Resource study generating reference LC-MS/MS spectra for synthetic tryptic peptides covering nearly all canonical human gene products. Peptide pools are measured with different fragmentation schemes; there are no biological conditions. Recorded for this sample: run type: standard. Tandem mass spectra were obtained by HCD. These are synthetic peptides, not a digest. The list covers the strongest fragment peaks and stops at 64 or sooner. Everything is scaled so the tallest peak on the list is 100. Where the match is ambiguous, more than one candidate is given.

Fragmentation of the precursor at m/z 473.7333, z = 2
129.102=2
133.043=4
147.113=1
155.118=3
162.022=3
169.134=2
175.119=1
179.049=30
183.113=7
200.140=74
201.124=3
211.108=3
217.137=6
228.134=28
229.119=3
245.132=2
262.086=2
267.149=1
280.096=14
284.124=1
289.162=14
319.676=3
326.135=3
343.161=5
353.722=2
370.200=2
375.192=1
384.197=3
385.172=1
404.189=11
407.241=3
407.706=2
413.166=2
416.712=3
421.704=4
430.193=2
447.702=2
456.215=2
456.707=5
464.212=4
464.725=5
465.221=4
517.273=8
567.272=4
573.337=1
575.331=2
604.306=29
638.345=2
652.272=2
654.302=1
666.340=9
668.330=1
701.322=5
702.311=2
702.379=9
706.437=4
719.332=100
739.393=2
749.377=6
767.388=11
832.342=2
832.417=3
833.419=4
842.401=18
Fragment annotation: y1 175.119, int. SL-H2O 183.113, a2 200.140, int. SL 201.124, b2-NH3 211.108, b2 228.134, int. LD 229.119, y2 289.162, b3-NH3 326.135, b3 343.161, y3 404.189, y7-H2O++ 407.706, b4-NH3 413.166, y7++ 416.712, b4 430.193, prec-H2O++ 464.725, prec-NH3++ 465.221, y4 517.273, y5 604.306, y6-H2O 701.322, y6-NH3 702.311, y6 719.332, y7 832.417
Best hit: NLDSLDNR (0.99)
Chemical formula: C37H63N13O16
Calculated mass: 945.4516 Da
Mass error: +0.5 ppm
Order taken from the database: none